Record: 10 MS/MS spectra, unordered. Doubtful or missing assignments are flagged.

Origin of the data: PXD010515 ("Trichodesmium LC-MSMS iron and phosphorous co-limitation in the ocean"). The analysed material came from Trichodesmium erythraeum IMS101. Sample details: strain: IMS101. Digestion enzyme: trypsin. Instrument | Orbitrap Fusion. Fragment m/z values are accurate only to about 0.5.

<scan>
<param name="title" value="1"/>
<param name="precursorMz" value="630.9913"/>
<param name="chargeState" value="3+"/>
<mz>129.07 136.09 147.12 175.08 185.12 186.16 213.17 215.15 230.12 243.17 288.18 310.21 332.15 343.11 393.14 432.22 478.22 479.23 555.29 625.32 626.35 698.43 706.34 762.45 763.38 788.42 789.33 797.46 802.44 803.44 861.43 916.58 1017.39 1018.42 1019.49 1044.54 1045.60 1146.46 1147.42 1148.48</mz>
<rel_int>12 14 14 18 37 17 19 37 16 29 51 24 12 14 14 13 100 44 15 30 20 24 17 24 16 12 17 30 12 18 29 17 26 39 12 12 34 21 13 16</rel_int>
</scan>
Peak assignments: y1 +R 175.08, y2 +I 288.18, y9 1148.48, b13^2+ 802.44, a2 230.12, precursor-18^3+ 625.32
Ranked matches:
- EQTKQKIENLM[Oxidation]EDIR (30%)
- another sequence or form (70%)

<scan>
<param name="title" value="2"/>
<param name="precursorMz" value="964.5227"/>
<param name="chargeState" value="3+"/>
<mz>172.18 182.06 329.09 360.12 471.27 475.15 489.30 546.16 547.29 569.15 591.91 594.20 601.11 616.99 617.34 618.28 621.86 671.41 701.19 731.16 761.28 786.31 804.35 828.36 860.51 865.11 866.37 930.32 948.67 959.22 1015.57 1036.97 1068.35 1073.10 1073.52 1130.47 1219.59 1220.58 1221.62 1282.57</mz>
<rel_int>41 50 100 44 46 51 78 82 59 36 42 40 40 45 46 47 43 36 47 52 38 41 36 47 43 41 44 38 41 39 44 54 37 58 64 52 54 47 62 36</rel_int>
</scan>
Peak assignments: -
Ranked matches: not identified

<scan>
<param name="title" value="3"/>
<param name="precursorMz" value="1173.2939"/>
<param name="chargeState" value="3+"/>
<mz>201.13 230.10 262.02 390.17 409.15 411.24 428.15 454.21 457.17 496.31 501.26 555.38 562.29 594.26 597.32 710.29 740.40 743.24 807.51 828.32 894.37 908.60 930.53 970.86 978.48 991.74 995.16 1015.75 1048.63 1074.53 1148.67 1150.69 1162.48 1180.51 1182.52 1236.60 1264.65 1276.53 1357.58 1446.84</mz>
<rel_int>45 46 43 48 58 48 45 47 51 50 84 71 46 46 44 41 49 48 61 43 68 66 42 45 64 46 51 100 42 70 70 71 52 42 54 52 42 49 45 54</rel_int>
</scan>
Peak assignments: -
Ranked matches: no reliable match

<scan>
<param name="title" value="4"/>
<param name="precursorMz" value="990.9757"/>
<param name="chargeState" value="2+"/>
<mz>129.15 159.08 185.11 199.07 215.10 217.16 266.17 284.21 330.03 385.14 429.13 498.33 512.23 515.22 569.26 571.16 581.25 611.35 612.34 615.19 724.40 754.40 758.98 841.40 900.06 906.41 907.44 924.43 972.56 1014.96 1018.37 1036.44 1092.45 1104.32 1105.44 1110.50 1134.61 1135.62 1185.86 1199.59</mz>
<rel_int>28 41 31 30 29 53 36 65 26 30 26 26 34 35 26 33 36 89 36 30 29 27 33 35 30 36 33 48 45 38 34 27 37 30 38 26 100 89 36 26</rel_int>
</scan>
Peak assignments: b7 906.41, y3-18 330.03, imm W 159.08
Ranked matches:
- EKYGEIWEPVSVESLES (40%)
- another sequence or form (60%)

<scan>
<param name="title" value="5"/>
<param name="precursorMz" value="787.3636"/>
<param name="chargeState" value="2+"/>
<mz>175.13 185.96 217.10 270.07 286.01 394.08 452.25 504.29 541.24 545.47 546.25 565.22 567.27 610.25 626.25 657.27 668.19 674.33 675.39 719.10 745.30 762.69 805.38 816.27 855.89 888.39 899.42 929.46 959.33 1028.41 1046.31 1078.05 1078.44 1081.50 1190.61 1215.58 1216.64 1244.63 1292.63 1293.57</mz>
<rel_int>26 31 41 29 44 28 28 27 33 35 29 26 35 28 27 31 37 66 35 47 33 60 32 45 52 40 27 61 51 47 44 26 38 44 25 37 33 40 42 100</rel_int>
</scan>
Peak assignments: -
Ranked matches: unknown

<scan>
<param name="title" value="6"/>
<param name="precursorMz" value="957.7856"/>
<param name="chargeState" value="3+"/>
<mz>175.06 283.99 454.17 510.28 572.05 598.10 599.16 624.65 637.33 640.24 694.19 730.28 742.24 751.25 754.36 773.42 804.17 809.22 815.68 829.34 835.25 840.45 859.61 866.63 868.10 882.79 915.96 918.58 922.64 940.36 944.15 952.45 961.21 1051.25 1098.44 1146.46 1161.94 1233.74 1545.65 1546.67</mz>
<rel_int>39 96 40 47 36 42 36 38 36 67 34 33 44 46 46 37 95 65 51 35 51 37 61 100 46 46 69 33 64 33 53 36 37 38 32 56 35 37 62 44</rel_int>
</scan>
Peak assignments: -
Ranked matches: unknown

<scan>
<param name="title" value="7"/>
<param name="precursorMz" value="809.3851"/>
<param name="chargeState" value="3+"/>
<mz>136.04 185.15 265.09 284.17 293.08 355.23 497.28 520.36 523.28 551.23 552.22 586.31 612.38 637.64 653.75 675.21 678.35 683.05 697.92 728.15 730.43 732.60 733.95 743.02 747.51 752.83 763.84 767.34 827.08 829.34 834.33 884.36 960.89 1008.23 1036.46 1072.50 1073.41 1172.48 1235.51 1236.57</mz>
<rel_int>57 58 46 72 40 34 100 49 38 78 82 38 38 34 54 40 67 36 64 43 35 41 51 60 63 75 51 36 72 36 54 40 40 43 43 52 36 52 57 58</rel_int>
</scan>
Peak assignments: -
Ranked matches: not identified

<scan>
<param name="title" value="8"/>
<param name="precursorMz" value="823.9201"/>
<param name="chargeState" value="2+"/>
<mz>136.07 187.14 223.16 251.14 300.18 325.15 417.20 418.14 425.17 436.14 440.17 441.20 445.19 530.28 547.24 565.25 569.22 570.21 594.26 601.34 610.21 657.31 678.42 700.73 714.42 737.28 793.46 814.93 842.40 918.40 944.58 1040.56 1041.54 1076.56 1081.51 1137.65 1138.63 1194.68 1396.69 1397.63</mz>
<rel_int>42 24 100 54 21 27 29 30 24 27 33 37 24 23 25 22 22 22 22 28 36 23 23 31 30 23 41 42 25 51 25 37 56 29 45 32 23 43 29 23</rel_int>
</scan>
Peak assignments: -
Ranked matches: no reliable match

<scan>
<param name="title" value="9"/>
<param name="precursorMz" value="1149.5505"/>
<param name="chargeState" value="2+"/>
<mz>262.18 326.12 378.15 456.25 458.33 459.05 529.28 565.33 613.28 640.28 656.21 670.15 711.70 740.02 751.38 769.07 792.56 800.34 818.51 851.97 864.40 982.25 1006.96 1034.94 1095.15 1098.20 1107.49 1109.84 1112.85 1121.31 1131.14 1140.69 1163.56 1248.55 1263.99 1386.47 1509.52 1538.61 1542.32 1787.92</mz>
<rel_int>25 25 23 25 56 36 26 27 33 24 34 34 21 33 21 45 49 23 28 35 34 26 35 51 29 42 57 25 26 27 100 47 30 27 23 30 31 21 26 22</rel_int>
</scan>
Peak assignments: -
Ranked matches: unidentified

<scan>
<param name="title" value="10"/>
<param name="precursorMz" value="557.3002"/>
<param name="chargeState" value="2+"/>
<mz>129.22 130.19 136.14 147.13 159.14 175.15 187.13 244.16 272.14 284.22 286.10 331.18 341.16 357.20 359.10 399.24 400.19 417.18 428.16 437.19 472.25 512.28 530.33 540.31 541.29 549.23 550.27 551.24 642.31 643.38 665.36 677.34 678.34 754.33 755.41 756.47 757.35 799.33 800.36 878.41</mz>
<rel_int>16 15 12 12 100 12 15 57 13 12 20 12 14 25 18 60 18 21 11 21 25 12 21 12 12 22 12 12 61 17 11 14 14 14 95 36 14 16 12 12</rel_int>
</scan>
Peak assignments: -
Ranked matches: no confident match